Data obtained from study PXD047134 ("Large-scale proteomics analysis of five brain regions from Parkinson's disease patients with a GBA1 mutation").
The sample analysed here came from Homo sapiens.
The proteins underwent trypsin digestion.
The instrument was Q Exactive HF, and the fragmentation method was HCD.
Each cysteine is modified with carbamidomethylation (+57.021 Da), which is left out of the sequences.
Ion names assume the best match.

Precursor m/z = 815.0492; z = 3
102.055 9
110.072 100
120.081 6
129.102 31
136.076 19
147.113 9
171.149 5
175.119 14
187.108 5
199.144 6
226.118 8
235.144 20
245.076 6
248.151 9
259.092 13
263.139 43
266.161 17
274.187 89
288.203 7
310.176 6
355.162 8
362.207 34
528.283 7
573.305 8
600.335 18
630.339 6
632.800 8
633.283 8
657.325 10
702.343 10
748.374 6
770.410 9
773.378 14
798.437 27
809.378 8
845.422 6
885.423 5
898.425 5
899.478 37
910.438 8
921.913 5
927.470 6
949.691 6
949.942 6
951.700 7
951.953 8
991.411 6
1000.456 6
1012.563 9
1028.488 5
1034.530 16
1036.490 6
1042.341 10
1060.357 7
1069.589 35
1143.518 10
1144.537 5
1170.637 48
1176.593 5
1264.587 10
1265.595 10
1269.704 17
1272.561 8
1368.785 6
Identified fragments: Imm-H at 110.072; y1 at 175.119; b2 at 259.092; a1 at 102.055; prec-NH3 3+ at 809.378; y2 at 288.203; y8 at 1000.456; y18 2+ at 1036.490; y6 at 748.374; b8-H2O at 898.425; y7 at 885.423; y16 2+ at 921.913
What it could be: {"EEITKDAEGLDEIDHAEMELR": 0.90}
Theoretical neutral mass: 2442.1220 Da
Bond coverage: 8 of 20
Organism: Homo sapiens
Precursor neutral mass: 2442.126 Da
Apparently also in the isolation window: YVVVTGITPTPLGEGK [z=2] - y1 at 147.113; b2 at 263.139; b3 at 362.207; y6 at 600.335; y8 at 798.437; y9 at 899.478; y10 at 1012.563; y11 at 1069.589; y12 at 1170.637; y13 at 1269.704